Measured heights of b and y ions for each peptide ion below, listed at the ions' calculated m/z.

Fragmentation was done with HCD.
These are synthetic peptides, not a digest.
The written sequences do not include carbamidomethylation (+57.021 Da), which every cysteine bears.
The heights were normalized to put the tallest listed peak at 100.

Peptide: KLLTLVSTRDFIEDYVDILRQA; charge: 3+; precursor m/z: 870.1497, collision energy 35
242.186 | 20 <b2>
355.270 | 18 <b3>
374.215 | 8 <y3>
487.299 | 11 <y4>
600.383 | 57 <y5>
694.419 | 9 <b12^2>
715.410 | 26 <y6>
814.478 | 16 <y7>
816.454 | 9 <b14^2>
970.989 | 33 <y16^2>
977.541 | 44 <y8>
1020.523 | 43 <y17^2>
1077.066 | 39 <y18^2>
1092.568 | 15 <y9>
1127.589 | 74 <y19^2>
1184.131 | 100 <y20^2>
1221.611 | 12 <y10>
1240.673 | 39 <y21^2>

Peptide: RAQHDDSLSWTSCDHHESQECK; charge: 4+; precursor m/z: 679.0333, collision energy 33
147.113 | 37 <y1>
247.135 | 14 <b4^2>
304.649 | 55 <b5^2>
307.143 | 49 <y2>
356.204 | 17 <b3>
362.162 | 89 <b6^2>
405.678 | 100 <b7^2>
459.193 | 16 <y7^2>
462.220 | 16 <b8^2>
493.263 | 18 <b4>
505.736 | 23 <b9^2>
651.277 | 19 <y5>
708.767 | 39 <y11^2>
723.317 | 21 <b6>
759.291 | 44 <y12^2>
780.319 | 16 <y6>
810.349 | 42 <b7>
852.331 | 40 <y13^2>
895.846 | 38 <y14^2>
917.378 | 32 <y7>
923.433 | 23 <b8>
1010.465 | 18 <b9>

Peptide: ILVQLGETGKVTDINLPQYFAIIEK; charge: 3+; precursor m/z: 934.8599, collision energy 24
147.113 | 2 <y1>
227.175 | 23 <b2>
276.155 | 4 <y2>
326.244 | 7 <b3>
389.239 | 8 <y3>
454.302 | 14 <b4>
502.324 | 3 <y4>
554.805 | 52 <y9^2>
567.386 | 13 <b5>
573.361 | 4 <y5>
611.348 | 7 <y10^2>
624.408 | 1 <b6>
668.369 | 1 <y11^2>
677.882 | 14 <b13^2>
734.424 | 8 <b14^2>
753.451 | 4 <b7>
791.446 | 25 <b15^2>
847.988 | 24 <b16^2>
854.498 | 4 <b8>
883.492 | 6 <y7>
946.530 | 1 <y16^2>
975.041 | 3 <y17^2>
1011.551 | 4 <y8>
1025.565 | 4 <y18^2>
1039.615 | 2 <b10>
1090.086 | 3 <y19^2>
1108.604 | 100 <y9>
1118.597 | 21 <y20^2>
1138.683 | 4 <b11>
1151.128 | 1 <b21^2>
1175.139 | 9 <y21^2>
1221.688 | 8 <y10>
1239.168 | 5 <y22^2>
1288.702 | 7 <y23^2>
1335.731 | 8 <y11>
1354.758 | 5 <b13>
1467.842 | 3 <b14>
1563.842 | 1 <y13>
1581.885 | 4 <b15>
1664.889 | 1 <y14>
1694.969 | 9 <b16>

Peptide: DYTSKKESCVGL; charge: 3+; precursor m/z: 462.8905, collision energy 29
132.102 | 100 <y1>
189.123 | 61 <y2>
279.098 | 42 <b2>
288.192 | 3 <y3>
380.145 | 14 <b3>
470.225 | 3 <b8^2>
504.263 | 6 <y9^2>
550.240 | 11 <b9^2>
554.787 | 56 <y10^2>
599.774 | 4 <b10^2>
628.285 | 8 <b11^2>
636.319 | 3 <y11^2>

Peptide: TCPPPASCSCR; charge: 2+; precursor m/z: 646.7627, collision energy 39
175.119 | 3 <y1>
262.086 | 12 <b2>
419.171 | 31 <y7^2>
422.182 | 4 <y3>
467.697 | 100 <y8^2>
516.224 | 21 <y9^2>
669.244 | 11 <y5>
740.281 | 8 <y6>
837.334 | 55 <y7>
934.387 | 37 <y8>
1031.440 | 45 <y9>

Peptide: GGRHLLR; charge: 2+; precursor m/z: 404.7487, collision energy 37
115.050 | 8 <b2>
175.119 | 100 <y1>
204.609 | 6 <b4^2>
261.151 | 9 <b5^2>
269.677 | 36 <y4^2>
271.151 | 34 <b3>
288.203 | 29 <y2>
317.693 | 3 <b6^2>
347.727 | 2 <y5^2>
401.287 | 45 <y3>
408.210 | 41 <b4>
521.294 | 39 <b5>
538.346 | 49 <y4>
634.378 | 13 <b6>

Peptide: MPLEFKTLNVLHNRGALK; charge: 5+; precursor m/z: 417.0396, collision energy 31
147.113 | 47 <y1>
229.101 | 2 <b2>
260.197 | 12 <y2>
265.824 | 5 <y7^3>
303.519 | 4 <y8^3>
329.703 | 7 <y6^2>
336.542 | 3 <y9^3>
342.185 | 8 <b3>
388.255 | 8 <y4>
398.233 | 100 <y7^2>
412.251 | 3 <y11^3>
445.933 | 5 <y12^3>
454.775 | 58 <y8^2>
471.227 | 7 <b4>
488.632 | 8 <y13^3>
504.309 | 25 <y9^2>
537.654 | 19 <y14^3>
544.357 | 4 <y5>
561.331 | 60 <y10^2>
565.312 | 4 <b14^3>
580.669 | 14 <y15^3>
587.320 | 5 <b10^2>
617.873 | 39 <y11^2>
618.363 | 53 <y16^3>
658.399 | 38 <y6>
668.396 | 74 <y12^2>
732.444 | 35 <y13^2>
795.458 | 46 <y7>
805.978 | 21 <y14^2>
847.464 | 2 <b14^2>
870.499 | 4 <y15^2>
908.542 | 23 <y8>
975.568 | 4 <y17^2>
1007.611 | 4 <y9>
1121.654 | 4 <y10>

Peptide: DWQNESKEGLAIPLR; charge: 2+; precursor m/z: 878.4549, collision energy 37
175.119 | 30 <y1>
288.203 | 2 <y2>
302.114 | 33 <b2>
385.256 | 100 <y3>
430.172 | 15 <b3>
498.340 | 17 <y4>
498.814 | 2 <y9^2>
544.215 | 6 <b4>
569.377 | 30 <y5>
663.872 | 6 <y12^2>
673.258 | 11 <b5>
682.461 | 11 <y6>
727.902 | 2 <y13^2>
739.482 | 74 <y7>
820.941 | 6 <y14^2>
868.525 | 69 <y8>
996.620 | 30 <y9>
1083.652 | 63 <y10>
1212.695 | 23 <y11>
1326.738 | 38 <y12>
1454.796 | 5 <y13>

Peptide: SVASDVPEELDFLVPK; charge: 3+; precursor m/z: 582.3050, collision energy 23
187.108 | 20 <b2>
244.166 | 100 <y2>
343.234 | 21 <y3>
460.204 | 14 <b5>
559.272 | 41 <b6>
593.821 | 59 <y10^2>
603.386 | 21 <y5>
718.413 | 64 <y6>
779.904 | 9 <y14^2>
785.368 | 13 <b8>
831.497 | 30 <y7>
914.410 | 38 <b9>
1289.590 | 13 <b12>

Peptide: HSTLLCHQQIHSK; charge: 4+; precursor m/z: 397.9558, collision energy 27
147.113 | 7 <y1>
186.106 | 4 <y3^2>
225.098 | 27 <b2>
234.145 | 28 <y2>
276.661 | 1 <b5^2>
293.159 | 9 <y7^3>
326.146 | 23 <b3>
346.503 | 8 <y8^3>
370.706 | 3 <y6^2>
371.204 | 30 <y3>
384.198 | 5 <y9^3>
421.892 | 1 <y10^3>
425.205 | 3 <b7^2>
439.230 | 100 <b4>
439.236 | 100 <y7^2>
481.570 | 7 <b12^3>
484.288 | 8 <y4>
489.235 | 13 <b8^2>
519.251 | 58 <y8^2>
552.314 | 20 <b5>
553.264 | 18 <b9^2>
575.793 | 31 <y9^2>
609.806 | 4 <b10^2>
612.346 | 7 <y5>
632.335 | 12 <y10^2>
682.859 | 1 <y11^2>
712.345 | 6 <b6>
740.405 | 12 <y6>
849.404 | 1 <b7>
877.464 | 5 <y7>

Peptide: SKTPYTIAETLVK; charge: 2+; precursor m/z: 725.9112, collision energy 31
147.113 | 20 <y1>
216.134 | 81 <b2>
246.181 | 12 <y2>
317.182 | 47 <b3>
567.824 | 11 <y10^2>
618.348 | 11 <y11^2>
660.393 | 15 <y6>
773.477 | 12 <y7>
874.524 | 29 <y8>
1134.641 | 100 <y10>
1235.688 | 31 <y11>